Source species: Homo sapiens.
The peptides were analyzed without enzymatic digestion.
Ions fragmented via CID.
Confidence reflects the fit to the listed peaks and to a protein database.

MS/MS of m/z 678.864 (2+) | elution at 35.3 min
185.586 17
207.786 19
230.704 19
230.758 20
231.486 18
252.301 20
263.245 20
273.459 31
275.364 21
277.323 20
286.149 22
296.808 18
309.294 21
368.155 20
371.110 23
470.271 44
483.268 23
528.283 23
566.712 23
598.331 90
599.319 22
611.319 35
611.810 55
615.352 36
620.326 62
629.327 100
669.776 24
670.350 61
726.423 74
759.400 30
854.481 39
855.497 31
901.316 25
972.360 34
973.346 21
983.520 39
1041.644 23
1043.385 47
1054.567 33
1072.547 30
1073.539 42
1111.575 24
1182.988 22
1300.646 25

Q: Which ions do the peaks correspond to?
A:
m/z 598.331: b5
m/z 726.423: b6
m/z 620.326: b12^2
m/z 670.350: prec-17^2
m/z 611.810: b12-17^2
m/z 470.271: b4
m/z 854.481: b8
m/z 983.520: b9
m/z 611.319: b12-18^2
m/z 1054.567: b10
m/z 759.400: y8
m/z 1111.575: b11
m/z 483.268: b9-18^2
m/z 286.149: b2

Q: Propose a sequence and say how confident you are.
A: REALQKGAEAGQV (0.99)